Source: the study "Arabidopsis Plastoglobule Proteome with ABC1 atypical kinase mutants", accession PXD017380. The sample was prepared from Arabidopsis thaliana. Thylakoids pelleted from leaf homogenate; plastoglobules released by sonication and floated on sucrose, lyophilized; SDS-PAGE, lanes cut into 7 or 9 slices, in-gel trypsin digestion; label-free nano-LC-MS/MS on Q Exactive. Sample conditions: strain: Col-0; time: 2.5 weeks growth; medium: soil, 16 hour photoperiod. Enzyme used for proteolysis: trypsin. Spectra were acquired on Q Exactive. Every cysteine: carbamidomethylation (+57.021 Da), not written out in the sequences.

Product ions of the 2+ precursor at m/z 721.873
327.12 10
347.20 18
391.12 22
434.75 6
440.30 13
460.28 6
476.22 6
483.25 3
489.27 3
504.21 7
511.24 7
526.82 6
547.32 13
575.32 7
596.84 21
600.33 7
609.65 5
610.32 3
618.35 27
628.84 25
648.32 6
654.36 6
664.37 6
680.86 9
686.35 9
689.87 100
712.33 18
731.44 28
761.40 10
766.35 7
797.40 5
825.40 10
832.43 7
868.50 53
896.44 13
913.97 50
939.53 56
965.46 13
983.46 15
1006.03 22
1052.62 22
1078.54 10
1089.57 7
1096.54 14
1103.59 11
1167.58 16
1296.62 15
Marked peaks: y3 +AEK at 347.20, y4 +L at 460.28, y5 +S at 547.32, y6 +A at 618.35, y7 +L at 731.44, y8 +H at 868.50, y8++ at 434.75, y9 +A at 939.53, y10 +I at 1052.62, y10++ at 526.82, y11++ +M[+15.9949] at 600.33, y12++ +G at 628.84, y13++ +D at 686.35, b5 at 504.21, b8 +AHL at 825.40, b9 +A at 896.44, b10 +S at 983.46, b11 +L at 1096.54, b12 +A at 1167.58, b13 +E at 1296.62, y12-CH4SO++ at 596.84, y13-CH4SO++ at 654.36, b8-CH4SO at 761.40, b10-H2O at 965.46, b11-H2O at 1078.54, b12-CH4SO at 1103.59, a5 at 476.22, a8 at 797.40, prec-CH4SO++ at 689.87
Putative IDs:
* ADGM[+15.9949]IAHLASLAEK | 0.99
Elemental formula: C61H103N17O21S
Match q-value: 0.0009
From protein: Magnesium protoporphyrin IX methyltransferase, chloroplastic (CHLM, Q9SW18)
Order not fixed by the main ion series: none